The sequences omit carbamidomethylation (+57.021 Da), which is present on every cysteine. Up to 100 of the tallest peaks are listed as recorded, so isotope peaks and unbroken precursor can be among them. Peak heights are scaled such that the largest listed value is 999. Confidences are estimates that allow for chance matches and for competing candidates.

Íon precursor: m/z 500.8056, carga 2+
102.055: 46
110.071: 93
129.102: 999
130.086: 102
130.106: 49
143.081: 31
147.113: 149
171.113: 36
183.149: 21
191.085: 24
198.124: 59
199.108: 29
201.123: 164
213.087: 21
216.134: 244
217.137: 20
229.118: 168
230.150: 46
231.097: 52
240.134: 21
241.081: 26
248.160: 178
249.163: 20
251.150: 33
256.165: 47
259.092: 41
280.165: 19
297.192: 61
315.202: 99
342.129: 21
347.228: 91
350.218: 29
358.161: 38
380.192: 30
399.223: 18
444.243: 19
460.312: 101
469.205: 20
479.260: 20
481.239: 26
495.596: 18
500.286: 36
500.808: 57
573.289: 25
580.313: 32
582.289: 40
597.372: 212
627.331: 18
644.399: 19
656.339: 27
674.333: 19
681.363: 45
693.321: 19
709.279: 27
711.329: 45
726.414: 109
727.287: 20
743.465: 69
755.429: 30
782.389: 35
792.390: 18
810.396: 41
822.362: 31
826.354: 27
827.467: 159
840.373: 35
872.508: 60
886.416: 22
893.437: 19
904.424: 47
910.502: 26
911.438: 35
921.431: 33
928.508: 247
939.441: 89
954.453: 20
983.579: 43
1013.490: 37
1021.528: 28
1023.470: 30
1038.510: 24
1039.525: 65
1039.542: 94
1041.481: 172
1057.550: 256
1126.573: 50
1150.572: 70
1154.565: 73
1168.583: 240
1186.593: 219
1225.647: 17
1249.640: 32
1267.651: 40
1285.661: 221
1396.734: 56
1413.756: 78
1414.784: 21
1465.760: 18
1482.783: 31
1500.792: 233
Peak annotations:
- y1 +K, 147.113
- y6, 644.399
- y7 +V, 743.465
- y8 +E, 872.508
- b7, 755.429
- y1-H2O, 129.102
- y1-NH3, 130.086
- b2-H2O, 240.134
- a2, 230.150
- parent++, 500.808
- imm E, 102.055
- y1-H2O M+1, 130.106
Best hit: KEVVAEVVK
Estimated confidence: high, 90%
Elemental formula: C45H81N11O14
Precursor error: +0.2 ppm
Matched intensity: 23%
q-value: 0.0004
Measured neutral mass: 999.597 Da

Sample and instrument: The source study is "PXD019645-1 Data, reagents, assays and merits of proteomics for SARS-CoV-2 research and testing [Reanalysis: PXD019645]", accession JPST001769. Enzyme: trypsin. The spectra were recorded on Orbitrap Fusion Lumos.